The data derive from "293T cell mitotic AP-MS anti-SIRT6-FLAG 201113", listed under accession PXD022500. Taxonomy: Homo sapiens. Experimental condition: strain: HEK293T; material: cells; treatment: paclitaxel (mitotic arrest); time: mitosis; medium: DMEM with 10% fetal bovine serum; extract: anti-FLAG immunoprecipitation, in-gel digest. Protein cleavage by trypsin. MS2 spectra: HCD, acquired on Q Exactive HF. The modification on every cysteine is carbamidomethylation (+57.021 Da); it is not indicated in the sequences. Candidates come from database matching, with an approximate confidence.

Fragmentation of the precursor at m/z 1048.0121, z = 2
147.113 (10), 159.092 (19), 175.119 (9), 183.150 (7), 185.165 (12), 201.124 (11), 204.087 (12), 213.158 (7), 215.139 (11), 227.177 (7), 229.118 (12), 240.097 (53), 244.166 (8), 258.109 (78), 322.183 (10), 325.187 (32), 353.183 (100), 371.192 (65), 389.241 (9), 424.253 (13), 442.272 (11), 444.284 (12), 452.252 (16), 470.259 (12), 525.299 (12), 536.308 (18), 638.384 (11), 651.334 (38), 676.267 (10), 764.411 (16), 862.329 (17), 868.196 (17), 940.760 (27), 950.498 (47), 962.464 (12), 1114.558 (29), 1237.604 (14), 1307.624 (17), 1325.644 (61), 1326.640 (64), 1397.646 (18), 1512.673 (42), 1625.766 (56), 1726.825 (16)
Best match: EQLVLDCSAEWLDFLEK
Confidence: 0.99
Could also be: n/a
Mods: only the fixed ones; Elemental formula: C94H143N21O31S; Monoisotopic mass: 2093.9980 Da; Precursor error: +5.6 ppm; Bonds covered: 12 of 16; Source protein: DNA mismatch repair protein Msh3 (MSH3, P20585); Stretches of unproven order: E1-Q2, S8-E10, L15-E16
Identified fragments: b3-H2O (353.183) | b2 (258.109) | b3 (371.192) | y13 (1625.766) | b2-H2O (240.097) | y7 (950.498) | y12 (1512.673) | y5 (651.334) | imm W (159.092) | y4 (536.308) | y11 (1397.646) | y6 (764.411) | b4-H2O (452.252) | y10 (1237.604) | b4 (470.259) | internal LD (229.118) | internal LV-CO (185.165) | internal LD-CO (201.124) | y1 (147.113) | y3 (389.241) | internal LV (213.158)